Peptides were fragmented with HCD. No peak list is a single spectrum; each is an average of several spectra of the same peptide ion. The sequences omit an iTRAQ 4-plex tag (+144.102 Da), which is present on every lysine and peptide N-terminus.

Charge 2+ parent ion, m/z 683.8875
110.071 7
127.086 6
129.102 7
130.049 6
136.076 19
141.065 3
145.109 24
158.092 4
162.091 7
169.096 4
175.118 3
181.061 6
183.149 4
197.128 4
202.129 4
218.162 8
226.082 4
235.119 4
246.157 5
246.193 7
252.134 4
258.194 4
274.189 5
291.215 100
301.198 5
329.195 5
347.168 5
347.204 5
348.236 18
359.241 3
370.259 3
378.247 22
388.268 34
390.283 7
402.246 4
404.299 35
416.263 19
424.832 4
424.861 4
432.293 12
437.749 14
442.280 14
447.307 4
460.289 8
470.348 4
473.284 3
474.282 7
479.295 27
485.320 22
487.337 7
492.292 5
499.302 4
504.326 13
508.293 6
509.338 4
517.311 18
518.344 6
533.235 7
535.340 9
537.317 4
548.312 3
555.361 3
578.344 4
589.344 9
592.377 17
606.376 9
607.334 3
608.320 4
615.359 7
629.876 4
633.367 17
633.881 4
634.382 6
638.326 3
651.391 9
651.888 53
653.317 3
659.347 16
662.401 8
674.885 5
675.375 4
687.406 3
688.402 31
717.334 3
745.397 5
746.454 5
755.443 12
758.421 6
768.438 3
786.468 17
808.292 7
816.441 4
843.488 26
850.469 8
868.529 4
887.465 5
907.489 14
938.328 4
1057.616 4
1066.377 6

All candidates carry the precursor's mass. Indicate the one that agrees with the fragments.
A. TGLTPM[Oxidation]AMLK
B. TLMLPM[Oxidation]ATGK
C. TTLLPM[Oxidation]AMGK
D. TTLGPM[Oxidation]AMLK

Selected: D, TTLGPM[Oxidation]AMLK.

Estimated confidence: good
Not ruled out: TTLGPMAM[Oxidation]LK, speculative
Marked peaks for the first candidate: 145.11 cleaved tag, 218.16 a1, 246.16 b1, 274.19 y1-NH3, 291.22 y1, 329.20 b2-H2O, 347.20 b2, 404.30 y2, 432.29 a3, 442.28 b3-H2O, 460.29 b3, 499.30 b4-H2O, 517.31 b4, 535.34 y3, 606.38 y4, 651.89 precursor-CH4SO(2+), 674.89 precursor-H2O(2+), 675.38 precursor-NH3(2+), 768.44 b7-CH4SO, 786.47 y6-CH4SO, 843.49 y7-CH4SO, 850.47 y6, 907.49 y7, 1057.62 y9-CH4SO